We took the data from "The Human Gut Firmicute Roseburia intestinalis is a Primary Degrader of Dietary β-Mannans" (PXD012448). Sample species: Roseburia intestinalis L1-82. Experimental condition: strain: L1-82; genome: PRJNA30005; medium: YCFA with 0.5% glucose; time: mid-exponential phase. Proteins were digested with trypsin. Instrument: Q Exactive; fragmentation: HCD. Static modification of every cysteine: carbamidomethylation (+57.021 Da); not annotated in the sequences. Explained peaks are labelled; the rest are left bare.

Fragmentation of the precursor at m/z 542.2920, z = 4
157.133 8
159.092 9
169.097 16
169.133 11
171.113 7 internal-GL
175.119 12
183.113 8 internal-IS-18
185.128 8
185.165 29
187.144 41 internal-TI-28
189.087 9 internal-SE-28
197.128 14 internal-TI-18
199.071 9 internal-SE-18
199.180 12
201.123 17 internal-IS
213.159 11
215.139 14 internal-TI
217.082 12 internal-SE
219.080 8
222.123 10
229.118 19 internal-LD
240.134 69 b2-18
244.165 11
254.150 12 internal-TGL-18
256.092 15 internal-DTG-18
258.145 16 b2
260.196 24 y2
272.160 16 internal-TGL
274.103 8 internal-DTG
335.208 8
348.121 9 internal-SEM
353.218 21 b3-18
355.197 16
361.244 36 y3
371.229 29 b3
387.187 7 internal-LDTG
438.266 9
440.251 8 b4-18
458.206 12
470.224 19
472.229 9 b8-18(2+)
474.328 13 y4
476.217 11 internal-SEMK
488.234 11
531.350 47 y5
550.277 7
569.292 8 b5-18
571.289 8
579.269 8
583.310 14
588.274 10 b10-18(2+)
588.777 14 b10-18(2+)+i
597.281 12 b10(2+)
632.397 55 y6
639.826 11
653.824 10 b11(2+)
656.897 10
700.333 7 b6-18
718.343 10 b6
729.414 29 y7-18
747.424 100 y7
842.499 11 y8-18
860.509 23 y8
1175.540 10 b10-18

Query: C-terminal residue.
Lysine, K.

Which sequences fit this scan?
1) EKISEMKDMTILDTGLTIK (99%)

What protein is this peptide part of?
Metallo-beta-lactamase domain protein (ROSINTL182_06606, C7G9M7), residues 388 to 406 (not unique: other genes encoding it, 1).

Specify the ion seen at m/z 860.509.
For m/z 860.509, the assignment is y8: the last 8 residues (LDTGLTIK), charge 1+.

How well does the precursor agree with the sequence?
The expected m/z is 542.2904, making the error +3.0 ppm.

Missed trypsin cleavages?
Yes: after K2 and K7 (2 in all).